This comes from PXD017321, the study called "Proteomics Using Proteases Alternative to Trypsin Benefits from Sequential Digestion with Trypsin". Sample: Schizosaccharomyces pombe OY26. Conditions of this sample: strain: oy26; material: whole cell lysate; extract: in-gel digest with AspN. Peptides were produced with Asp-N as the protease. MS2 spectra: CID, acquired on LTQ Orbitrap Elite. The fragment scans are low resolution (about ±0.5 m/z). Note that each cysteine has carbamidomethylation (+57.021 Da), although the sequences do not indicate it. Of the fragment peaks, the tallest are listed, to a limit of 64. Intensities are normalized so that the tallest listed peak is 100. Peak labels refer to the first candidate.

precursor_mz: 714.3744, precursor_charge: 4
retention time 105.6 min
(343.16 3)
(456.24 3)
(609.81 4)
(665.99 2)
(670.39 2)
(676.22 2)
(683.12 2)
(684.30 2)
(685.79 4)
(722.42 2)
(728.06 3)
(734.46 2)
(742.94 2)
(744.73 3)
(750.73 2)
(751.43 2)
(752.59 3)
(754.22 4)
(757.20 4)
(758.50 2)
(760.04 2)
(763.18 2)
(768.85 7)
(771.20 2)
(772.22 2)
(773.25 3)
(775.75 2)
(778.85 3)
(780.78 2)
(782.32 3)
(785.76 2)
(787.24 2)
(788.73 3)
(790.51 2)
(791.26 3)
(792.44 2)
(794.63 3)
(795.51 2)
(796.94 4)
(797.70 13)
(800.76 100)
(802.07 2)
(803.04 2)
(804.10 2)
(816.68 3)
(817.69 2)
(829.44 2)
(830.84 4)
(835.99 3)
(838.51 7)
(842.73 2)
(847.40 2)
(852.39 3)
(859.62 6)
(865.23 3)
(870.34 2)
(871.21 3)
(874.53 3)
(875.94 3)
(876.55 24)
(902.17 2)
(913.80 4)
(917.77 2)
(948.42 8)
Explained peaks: [(800.76, "y(21)^3"), (343.16, "b(3) +DLN"), (456.24, "b(4) +I")]
Proposed sequence: DLNIPGYKQPWELDVGKPYHIATSL
Conf.: 0.90
Alternative assignments: n/a
Mods: none | Explained intensity: 34%